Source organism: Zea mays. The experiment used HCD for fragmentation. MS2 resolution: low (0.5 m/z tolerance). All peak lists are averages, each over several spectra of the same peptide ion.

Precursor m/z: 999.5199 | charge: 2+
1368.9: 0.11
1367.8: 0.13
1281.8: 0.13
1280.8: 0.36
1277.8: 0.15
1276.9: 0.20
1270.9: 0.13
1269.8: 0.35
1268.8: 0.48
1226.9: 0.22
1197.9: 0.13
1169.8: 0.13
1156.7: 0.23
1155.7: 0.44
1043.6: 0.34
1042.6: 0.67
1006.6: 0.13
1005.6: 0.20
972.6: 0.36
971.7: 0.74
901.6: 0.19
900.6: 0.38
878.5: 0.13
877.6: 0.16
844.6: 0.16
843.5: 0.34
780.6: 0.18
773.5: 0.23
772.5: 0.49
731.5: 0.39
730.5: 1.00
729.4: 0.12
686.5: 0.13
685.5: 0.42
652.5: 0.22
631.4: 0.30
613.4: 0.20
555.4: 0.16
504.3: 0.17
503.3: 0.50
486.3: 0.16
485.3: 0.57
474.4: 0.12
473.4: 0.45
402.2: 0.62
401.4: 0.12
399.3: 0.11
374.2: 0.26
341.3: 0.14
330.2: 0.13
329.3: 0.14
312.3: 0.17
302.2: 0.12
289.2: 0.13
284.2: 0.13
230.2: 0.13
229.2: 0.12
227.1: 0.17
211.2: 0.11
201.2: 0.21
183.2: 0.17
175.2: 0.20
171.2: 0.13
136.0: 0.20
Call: [+42.0106]-MDITQVLIAAQSPDANLR
Chance of being right: 99%
Also possible: none found
Modified residues: acetylation on the N-terminus; Matched intensity: 70%; Bond coverage: 13 of 17
Fragment matches: y1 175.2, b2 289.2, a3 374.2, b3 402.2, y4 473.4, y4 iso1 474.4, b4-H2O 485.3, b4-H2O iso1 486.3, b4 503.3, b4 iso1 504.3, b5-H2O 613.4, b5 631.4, y6 685.5, y6 iso1 686.5, b6 730.5, b6 iso1 731.5, y7 772.5, y7 iso1 773.5, b7 843.5, b7 iso1 844.6, y8 900.6, y8 iso1 901.6, y9 971.7, y9 iso1 972.6, y10 1042.6, y10 iso1 1043.6, y11 1155.7, y11 iso1 1156.7, b11 1226.9, y12 1268.8, y12 iso1 1269.8, y13 1367.8, y13 iso1 1368.9